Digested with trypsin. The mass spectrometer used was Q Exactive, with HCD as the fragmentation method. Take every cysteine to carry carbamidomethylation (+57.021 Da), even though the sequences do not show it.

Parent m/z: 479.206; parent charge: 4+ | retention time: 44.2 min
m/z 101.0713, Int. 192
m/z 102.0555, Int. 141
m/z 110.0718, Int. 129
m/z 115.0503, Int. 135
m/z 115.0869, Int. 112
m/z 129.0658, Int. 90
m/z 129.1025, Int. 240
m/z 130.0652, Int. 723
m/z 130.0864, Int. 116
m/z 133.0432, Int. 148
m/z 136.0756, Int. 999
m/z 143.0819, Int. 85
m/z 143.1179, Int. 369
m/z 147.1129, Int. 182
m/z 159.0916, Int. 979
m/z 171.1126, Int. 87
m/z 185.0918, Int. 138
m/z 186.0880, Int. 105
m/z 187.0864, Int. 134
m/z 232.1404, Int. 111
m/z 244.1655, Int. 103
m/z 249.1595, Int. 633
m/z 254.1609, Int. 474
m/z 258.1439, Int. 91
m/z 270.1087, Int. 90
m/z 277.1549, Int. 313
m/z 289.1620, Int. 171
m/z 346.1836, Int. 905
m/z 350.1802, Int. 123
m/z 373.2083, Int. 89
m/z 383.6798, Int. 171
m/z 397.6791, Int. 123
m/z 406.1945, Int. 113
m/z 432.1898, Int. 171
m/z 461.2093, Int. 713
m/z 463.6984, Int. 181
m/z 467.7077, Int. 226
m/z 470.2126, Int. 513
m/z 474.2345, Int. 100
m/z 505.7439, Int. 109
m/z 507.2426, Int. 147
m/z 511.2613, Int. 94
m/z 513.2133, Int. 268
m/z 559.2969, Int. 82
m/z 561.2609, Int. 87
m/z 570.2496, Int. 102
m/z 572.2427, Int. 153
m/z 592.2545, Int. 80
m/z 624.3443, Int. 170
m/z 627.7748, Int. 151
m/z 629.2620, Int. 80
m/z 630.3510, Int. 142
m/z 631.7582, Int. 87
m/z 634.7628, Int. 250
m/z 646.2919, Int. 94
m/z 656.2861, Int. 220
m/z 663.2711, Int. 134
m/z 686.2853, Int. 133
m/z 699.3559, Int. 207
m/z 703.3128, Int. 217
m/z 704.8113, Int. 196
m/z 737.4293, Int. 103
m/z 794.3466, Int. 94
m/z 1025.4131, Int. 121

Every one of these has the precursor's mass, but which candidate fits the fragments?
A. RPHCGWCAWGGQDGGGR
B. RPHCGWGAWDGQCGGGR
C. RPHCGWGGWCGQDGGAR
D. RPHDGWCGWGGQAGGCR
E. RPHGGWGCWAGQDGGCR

A fits best. Match counts for b and y ions: 13 for A, 8 for B, 3 for C, 1 for D and 1 for E.

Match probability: 99%
Peak assignments:
m/z 101.07: Imm-Q
m/z 110.07: Imm-H
m/z 133.04: Imm-C(cam)
m/z 159.09: Imm-W
m/z 232.14: y2
m/z 254.16: b2
m/z 289.16: y3
m/z 346.18: y4
m/z 373.21: b3-H2O
m/z 397.68: b6 2+
m/z 461.21: y5
m/z 513.21: b8 2+
m/z 572.24: y6-NH3
m/z 629.26: y7-NH3
m/z 634.76: b10 2+
m/z 646.29: y7
m/z 663.27: b11 2+
m/z 686.29: y8-NH3
m/z 703.31: y8
m/z 794.35: b6
m/z 1025.41: b8